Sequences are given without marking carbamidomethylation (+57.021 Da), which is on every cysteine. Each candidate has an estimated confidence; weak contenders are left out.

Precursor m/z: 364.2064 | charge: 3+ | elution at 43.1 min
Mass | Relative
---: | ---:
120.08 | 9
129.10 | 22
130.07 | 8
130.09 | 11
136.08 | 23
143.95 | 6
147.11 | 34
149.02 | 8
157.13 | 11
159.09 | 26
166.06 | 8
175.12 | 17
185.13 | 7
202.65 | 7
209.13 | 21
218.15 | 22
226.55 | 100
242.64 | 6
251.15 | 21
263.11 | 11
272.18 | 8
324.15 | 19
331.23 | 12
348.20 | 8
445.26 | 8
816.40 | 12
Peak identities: 147.11 y1 +K, 218.15 y2 +A, 331.23 y3 +L, 251.15 b2 +LH, 348.20 b3 +P, 445.26 b4 +P, 129.10 y1-H2O, 130.09 y1-NH3, 324.15 int PPE, 159.09 W immonium
Sequence: LHPPEWLAK
Conf.: very high
Lower-ranked matches: none
Mods: none
Calculated mass: 1089.5971 Da
Cleavages seen: 6 of 8
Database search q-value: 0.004
Protein: 3-hydroxyisobutyryl-CoA hydrolase (FOMPIDRAFT_126076, S8FBQ0)
Residues: 377-385
Precursor neutral mass: 1089.597 Da

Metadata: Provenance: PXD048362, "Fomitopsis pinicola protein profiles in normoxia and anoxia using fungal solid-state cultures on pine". The biological material was derived from Fomitopsis pinicola. Peptides were produced with trypsin as the protease. These spectra were measured on Orbitrap Exploris 480.